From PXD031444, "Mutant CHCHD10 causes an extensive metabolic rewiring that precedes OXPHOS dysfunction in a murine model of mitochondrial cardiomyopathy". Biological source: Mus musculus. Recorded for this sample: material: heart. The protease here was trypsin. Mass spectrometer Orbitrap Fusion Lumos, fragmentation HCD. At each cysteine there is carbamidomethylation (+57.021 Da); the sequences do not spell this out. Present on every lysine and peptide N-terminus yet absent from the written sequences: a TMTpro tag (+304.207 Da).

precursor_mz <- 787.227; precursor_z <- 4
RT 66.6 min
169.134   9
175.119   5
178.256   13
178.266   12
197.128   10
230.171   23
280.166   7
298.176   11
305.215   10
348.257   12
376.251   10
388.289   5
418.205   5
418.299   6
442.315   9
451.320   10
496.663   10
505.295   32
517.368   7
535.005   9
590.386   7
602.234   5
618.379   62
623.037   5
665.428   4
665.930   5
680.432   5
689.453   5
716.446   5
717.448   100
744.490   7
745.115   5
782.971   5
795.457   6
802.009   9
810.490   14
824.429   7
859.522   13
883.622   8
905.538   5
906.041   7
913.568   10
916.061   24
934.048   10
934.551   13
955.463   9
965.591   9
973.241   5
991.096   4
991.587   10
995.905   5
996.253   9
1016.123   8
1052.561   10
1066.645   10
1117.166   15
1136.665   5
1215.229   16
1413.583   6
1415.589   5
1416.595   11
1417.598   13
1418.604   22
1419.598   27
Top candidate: AEIVPVTTTVLDDKGDKK, 99%
Elemental formula: C116[13C]28H245N25[15N]8O42; Monoisotopic mass: 3144.8752 Da; From protein: 3-ketoacyl-CoA thiolase A, peroxisomal (Acaa1a, Q921H8); Organism: Mus musculus
What each peak is:
- 169.134: int. VP-CO
- 197.128: int. VP
- 280.166: int. PVT-H2O
- 298.176: int. PVT
- 305.215: tag ion
- 348.257: a1+
- 376.251: b1+
- 442.315: y2++
- 451.320: y1+
- 496.663: y5+++
- 505.295: b2+
- 535.005: y6+++
- 590.386: a3+
- 618.379: b3+
- 689.453: a4+
- 717.448: b4+
- 744.490: y5++
- 745.115: y12+++
- 782.971: prec-NH3++++
- 802.009: y6++
- 810.490: y14+++
- 859.522: y7++
- 883.622: y2+
- 913.568: b6+
- 916.061: y8++
- 965.591: y9++
- 1016.123: y10++
- 1066.645: y11++
- 1117.166: y12++
- 1215.229: y14++